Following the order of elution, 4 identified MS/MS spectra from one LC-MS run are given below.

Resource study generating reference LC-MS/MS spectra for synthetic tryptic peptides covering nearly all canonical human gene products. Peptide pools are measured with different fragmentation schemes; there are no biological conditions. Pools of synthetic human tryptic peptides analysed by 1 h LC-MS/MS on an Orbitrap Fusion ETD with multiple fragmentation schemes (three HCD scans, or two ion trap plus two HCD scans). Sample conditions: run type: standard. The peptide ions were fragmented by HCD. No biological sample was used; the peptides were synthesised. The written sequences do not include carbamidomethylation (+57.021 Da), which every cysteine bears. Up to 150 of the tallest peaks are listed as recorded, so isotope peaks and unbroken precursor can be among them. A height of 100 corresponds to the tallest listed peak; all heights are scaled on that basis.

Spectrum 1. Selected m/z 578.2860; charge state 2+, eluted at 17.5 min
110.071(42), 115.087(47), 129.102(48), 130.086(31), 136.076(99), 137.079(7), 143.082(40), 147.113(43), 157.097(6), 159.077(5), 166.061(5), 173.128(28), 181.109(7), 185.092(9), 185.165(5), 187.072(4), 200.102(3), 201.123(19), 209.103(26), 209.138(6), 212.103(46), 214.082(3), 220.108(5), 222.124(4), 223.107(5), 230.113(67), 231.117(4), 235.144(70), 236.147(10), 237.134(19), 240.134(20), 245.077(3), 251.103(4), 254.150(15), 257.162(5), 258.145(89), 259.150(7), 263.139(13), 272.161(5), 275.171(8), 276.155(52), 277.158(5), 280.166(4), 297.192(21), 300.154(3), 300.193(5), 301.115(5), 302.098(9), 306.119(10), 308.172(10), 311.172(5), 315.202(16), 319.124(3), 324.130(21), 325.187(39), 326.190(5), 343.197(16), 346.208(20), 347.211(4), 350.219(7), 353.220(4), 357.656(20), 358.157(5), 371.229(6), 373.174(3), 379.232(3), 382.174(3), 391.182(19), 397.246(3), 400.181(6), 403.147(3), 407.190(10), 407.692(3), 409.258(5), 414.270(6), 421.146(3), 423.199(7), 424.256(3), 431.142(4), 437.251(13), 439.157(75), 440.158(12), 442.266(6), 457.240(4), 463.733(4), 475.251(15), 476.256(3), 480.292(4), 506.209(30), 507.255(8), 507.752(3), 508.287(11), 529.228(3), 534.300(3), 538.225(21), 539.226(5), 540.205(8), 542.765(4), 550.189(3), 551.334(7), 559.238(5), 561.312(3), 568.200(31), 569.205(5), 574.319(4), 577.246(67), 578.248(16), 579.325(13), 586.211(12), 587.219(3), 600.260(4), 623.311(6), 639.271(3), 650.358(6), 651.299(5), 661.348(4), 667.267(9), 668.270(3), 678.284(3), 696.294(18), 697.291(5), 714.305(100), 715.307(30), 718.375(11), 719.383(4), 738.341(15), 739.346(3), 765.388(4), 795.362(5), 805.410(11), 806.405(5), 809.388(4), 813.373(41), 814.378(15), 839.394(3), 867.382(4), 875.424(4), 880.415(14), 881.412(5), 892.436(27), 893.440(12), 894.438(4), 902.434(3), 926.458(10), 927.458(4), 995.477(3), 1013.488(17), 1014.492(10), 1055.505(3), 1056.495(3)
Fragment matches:
immonium H: 110.071
a_2: 115.087
y_1-H2O: 129.102
y_1-NH3: 130.086
b_2: 143.082
y_1: 147.113
int(AS): 159.077
int(SL-CO): 173.128
int(HA-CO): 181.109
int(AD): 187.072
int(SL): 201.123
int(HA): 209.103
int(VH-CO): 209.138
b_3-H2O: 212.103
b_3: 230.113
b_3 M+1: 231.117
int(VH): 237.134
int(DE): 245.077
int(ASL-H2O): 254.150
y_2-H2O: 258.145
y_2-H2O M+1: 259.150
int(ASL): 272.161
y_2: 276.155
y_2 M+1: 277.158
int(SLV): 300.193
int(ADD): 302.098
int(VHA): 308.172
a_4: 315.202
int(HAD): 324.130
b_4-H2O: 325.187
b_4-H2O M+1: 326.190
b_4: 343.197
int(LVH): 350.219
y_6^2: 357.656
y_6^2 M+1: 358.157
int(ASLV): 371.229
y_3-H2O: 373.174
y_3: 391.182
y_7^2: 407.190
y_7^2 M+1: 407.692
a_5: 414.270
int(VHAD): 423.199
b_5-H2O: 424.256
int(ADDE): 431.142
int(SLVH): 437.251
int(HADD): 439.157
int(HADD) M+1: 440.158
b_5: 442.266
y_8^2: 463.733
y_4: 506.209
y_10^2: 542.765
y_5-H2O: 559.238
b_6-H2O: 561.312
b_7: 650.358
y_6-H2O: 696.294
y_6-H2O M+1: 697.291
y_6: 714.305
y_6 M+1: 715.307
b_8: 765.388
y_7-H2O: 795.362
y_7: 813.373
y_7 M+1: 814.378
b_9: 880.415
b_9 M+1: 881.412
y_8: 926.458
y_8 M+1: 927.458
y_9-H2O: 995.477
y_9: 1013.488
y_9 M+1: 1014.492
Candidate peptides: {"AASLVHADDEK": 0.99}

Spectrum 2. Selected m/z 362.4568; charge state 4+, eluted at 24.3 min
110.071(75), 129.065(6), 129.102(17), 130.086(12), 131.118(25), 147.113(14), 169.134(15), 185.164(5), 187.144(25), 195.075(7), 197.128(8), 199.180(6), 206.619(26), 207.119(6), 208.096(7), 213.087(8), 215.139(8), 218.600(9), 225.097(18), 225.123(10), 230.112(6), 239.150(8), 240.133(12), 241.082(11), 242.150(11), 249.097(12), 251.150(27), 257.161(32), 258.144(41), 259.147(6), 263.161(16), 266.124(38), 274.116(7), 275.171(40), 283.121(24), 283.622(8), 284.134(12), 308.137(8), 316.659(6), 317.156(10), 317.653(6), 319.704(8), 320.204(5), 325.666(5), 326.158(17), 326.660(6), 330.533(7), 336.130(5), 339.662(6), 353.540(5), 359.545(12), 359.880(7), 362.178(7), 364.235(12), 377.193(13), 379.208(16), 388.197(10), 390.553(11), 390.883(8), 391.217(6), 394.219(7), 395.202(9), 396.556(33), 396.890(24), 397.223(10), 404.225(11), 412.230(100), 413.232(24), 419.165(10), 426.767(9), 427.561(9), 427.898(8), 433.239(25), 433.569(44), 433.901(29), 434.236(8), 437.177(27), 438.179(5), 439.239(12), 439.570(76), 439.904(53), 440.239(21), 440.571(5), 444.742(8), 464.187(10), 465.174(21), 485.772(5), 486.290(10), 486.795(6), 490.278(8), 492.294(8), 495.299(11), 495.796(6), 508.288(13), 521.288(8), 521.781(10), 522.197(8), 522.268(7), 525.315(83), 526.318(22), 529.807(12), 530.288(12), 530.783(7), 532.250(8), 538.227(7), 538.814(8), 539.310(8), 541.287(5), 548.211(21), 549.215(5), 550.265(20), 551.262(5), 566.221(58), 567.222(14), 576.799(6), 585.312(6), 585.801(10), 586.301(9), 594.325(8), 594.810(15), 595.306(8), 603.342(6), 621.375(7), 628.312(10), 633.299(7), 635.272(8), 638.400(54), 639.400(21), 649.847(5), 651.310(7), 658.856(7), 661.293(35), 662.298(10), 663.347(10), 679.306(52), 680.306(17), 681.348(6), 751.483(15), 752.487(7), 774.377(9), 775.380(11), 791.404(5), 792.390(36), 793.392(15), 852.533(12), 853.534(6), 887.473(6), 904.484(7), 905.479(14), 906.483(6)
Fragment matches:
immonium H: 110.071
y_1-H2O: 129.102
y_1-NH3: 130.086
y_1: 147.113
int(TL-CO): 187.144
int(TL-H2O): 197.128
y_3^2: 206.619
y_3^2 M+1: 207.119
int(TL): 215.139
int(SH): 225.097
b_2-NH3: 225.123
b_2: 242.150
int(LH): 251.150
y_2-H2O: 257.161
y_2-NH3: 258.144
y_2-NH3 M+1: 259.147
y_4^2: 263.161
int(HQ): 266.124
y_2: 275.171
y_5^2: 319.704
y_5^2 M+1: 320.204
y_8^3: 330.533
b_6-H2O^2: 339.662
y_9^3: 359.545
y_9^3 M+1: 359.880
int(LLH): 364.235
int(LHQ): 379.208
y_3-H2O: 394.219
y_3-NH3: 395.202
y_3: 412.230
y_3 M+1: 413.232
y_7^2: 426.767
y_8-H2O^2: 486.290
y_8-H2O^2 M+1: 486.795
int(LLHQ): 492.294
y_8^2: 495.299
y_8^2 M+1: 495.796
y_4-NH3: 508.288
y_4: 525.315
y_4 M+1: 526.318
y_9-H2O^2: 529.807
y_9^2: 538.814
y_10-H2O^2: 594.325
y_5-NH3: 621.375
y_5: 638.400
y_5 M+1: 639.400
y_11-NH3^2: 658.856
b_6-NH3: 679.306
b_6-NH3 M+1: 680.306
y_6: 751.483
y_6 M+1: 752.487
b_7-H2O: 791.404
b_7-NH3: 792.390
b_7-NH3 M+1: 793.392
y_7: 852.533
y_7 M+1: 853.534
b_8-H2O: 904.484
b_8-NH3: 905.479
b_8-NH3 M+1: 906.483
Candidate peptides: {"LQESHTLLLHQK": 0.98}

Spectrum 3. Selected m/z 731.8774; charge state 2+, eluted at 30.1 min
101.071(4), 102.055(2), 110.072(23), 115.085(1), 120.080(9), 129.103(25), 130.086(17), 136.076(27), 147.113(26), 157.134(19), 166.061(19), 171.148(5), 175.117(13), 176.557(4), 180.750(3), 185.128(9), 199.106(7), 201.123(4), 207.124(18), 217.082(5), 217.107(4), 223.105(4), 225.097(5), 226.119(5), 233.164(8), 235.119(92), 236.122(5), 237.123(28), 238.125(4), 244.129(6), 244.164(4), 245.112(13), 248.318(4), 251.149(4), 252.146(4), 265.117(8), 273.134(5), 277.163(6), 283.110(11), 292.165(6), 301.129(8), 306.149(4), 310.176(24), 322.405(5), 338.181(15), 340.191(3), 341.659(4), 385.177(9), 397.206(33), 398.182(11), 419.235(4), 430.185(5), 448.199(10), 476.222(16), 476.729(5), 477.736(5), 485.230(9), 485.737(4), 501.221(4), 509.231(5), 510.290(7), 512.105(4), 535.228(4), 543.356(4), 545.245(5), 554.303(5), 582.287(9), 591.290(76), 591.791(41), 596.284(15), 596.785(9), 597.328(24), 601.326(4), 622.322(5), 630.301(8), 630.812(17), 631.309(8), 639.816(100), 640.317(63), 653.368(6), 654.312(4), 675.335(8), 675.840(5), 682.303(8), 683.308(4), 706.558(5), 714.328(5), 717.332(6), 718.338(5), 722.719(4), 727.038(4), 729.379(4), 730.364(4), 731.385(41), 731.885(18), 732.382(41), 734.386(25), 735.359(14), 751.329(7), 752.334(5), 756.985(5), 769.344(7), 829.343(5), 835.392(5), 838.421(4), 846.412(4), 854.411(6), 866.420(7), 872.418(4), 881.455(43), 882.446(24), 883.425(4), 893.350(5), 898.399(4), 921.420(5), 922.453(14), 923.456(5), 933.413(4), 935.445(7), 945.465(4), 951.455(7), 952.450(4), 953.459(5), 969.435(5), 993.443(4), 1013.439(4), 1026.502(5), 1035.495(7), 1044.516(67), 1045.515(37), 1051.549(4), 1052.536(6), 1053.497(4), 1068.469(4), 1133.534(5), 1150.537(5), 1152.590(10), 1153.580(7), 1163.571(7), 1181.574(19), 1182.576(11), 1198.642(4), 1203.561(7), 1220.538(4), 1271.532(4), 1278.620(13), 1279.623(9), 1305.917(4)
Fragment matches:
immonium H: 110.072
immonium F: 120.080
y_1-H2O: 129.103
y_1-NH3: 130.086
immonium Y: 136.076
y_1: 147.113
a_2: 157.134
b_2: 185.128
int(SI): 201.123
int(PH-CO): 207.124
int(HS): 225.097
int(PH): 235.119
int(PH) M+1: 236.122
int(HY-CO): 273.134
y_2-H2O: 292.165
int(HY): 301.129
y_2: 310.176
int(HSI): 338.181
y_3: 397.206
int(PHY): 398.182
b_4: 419.235
int(HYF): 448.199
y_4: 510.290
int(YFHS): 535.228
y_9-H2O^2: 582.287
y_9^2: 591.290
y_9^2 M+1: 591.791
y_5: 597.328
y_10-H2O^2: 630.812
y_10-H2O^2 M+1: 631.309
y_10^2: 639.816
y_10^2 M+1: 640.317
y_11^2: 675.335
y_11^2 M+1: 675.840
b_6: 729.379
y_6: 734.386
int(PHYFHS): 769.344
b_7: 866.420
y_7: 881.455
b_8-H2O: 935.445
b_8: 953.459
y_8-H2O: 1026.502
y_8: 1044.516
y_8 M+1: 1045.515
y_9-H2O: 1163.571
y_9: 1181.574
y_9 M+1: 1182.576
y_10: 1278.620
y_10 M+1: 1279.623
Candidate peptides: {"LAPHYFHSISYK": 0.99}

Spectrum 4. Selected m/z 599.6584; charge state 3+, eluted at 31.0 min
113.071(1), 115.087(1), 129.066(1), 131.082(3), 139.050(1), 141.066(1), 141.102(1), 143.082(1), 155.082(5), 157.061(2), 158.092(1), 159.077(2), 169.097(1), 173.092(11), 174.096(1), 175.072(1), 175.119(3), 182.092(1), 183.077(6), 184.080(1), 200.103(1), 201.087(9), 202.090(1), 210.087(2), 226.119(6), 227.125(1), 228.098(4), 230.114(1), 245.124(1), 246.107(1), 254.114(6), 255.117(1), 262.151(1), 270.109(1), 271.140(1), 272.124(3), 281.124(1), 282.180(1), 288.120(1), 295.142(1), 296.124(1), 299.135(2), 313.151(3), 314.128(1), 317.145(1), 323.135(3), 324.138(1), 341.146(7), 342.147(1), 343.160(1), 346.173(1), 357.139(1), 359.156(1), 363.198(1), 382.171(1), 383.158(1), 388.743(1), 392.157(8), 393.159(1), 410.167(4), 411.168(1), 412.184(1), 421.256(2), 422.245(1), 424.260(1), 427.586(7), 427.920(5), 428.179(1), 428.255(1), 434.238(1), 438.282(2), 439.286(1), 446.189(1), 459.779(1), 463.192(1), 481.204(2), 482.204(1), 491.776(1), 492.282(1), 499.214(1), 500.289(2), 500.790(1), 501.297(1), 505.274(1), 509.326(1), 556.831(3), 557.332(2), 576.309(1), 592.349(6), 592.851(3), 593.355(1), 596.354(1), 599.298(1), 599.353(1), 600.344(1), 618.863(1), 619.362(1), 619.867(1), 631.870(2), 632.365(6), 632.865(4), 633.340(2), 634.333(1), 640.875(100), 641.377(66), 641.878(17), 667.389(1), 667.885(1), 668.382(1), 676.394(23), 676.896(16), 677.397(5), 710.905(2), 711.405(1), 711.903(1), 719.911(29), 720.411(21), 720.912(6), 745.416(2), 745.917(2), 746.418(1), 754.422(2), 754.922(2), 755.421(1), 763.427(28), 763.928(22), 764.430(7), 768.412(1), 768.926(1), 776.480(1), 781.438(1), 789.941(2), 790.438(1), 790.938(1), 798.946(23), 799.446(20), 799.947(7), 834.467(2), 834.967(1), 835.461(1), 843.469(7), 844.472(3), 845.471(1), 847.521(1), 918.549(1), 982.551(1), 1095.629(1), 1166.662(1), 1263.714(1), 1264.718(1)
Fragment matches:
int(AA-CO): 115.087
int(GA): 129.066
int(AS-CO): 131.082
int(AS-H2O): 141.066
int(AP-CO): 141.102
int(AA): 143.082
int(SS-H2O): 157.061
y_1-NH3: 158.092
int(AS): 159.077
int(AP): 169.097
a_2: 173.092
a_2 M+1: 174.096
int(SS): 175.072
y_1: 175.119
b_2-H2O: 183.077
b_2-H2O M+1: 184.080
int(GAA): 200.103
b_2: 201.087
b_2 M+1: 202.090
int(ASS-H2O): 228.098
int(AAS): 230.114
y_2-NH3: 245.124
int(ASS): 246.107
b_3-H2O: 254.114
b_3-H2O M+1: 255.117
y_2: 262.151
int(GAAA): 271.140
b_3: 272.124
int(PAL): 282.180
int(AASS): 317.145
b_4-H2O: 341.146
b_4-H2O M+1: 342.147
int(SSAP): 343.160
y_3-NH3: 346.173
b_4: 359.156
y_3: 363.198
b_5-H2O: 428.179
y_4: 434.238
int(PALR): 438.282
int(PALR) M+1: 439.286
b_5: 446.189
y_10-NH3^2: 491.776
y_10-NH3^2 M+1: 492.282
b_6-H2O: 499.214
y_10^2: 500.289
y_10^2 M+1: 500.790
y_5: 505.274
y_11^2: 556.831
y_11^2 M+1: 557.332
y_6: 576.309
y_12^2: 592.349
y_12^2 M+1: 592.851
y_12^2 M+2: 593.355
y_13-H2O^2: 631.870
y_13-NH3^2: 632.365
y_13-NH3^2 M+1: 632.865
y_13^2: 640.875
y_13^2 M+1: 641.377
y_13^2 M+2: 641.878
y_14-H2O^2: 667.389
y_14-NH3^2: 667.885
y_14-NH3^2 M+1: 668.382
y_14^2: 676.394
y_14^2 M+1: 676.896
y_14^2 M+2: 677.397
y_15-H2O^2: 710.905
y_15-H2O^2 M+1: 711.405
y_15-H2O^2 M+2: 711.903
y_15^2: 719.911
y_15^2 M+1: 720.411
y_15^2 M+2: 720.912
y_16-H2O^2: 754.422
y_16-H2O^2 M+1: 754.922
y_16-H2O^2 M+2: 755.421
y_16^2: 763.427
y_16^2 M+1: 763.928
y_16^2 M+2: 764.430
b_17^2: 768.412
y_17-H2O^2: 789.941
y_17-H2O^2 M+1: 790.438
y_17-H2O^2 M+2: 790.938
y_17^2: 798.946
y_17^2 M+1: 799.446
y_17^2 M+2: 799.947
y_18^2: 834.467
y_18^2 M+1: 834.967
y_18^2 M+2: 835.461
y_9: 843.469
y_9 M+1: 844.472
y_9 M+2: 845.471
y_10-NH3: 982.551
y_11-NH3: 1095.629
y_12-NH3: 1166.662
y_13-NH3: 1263.714
y_13-NH3 M+1: 1264.718
Candidate peptides: {"EAASSAPALRPLGAAATSR": 0.99}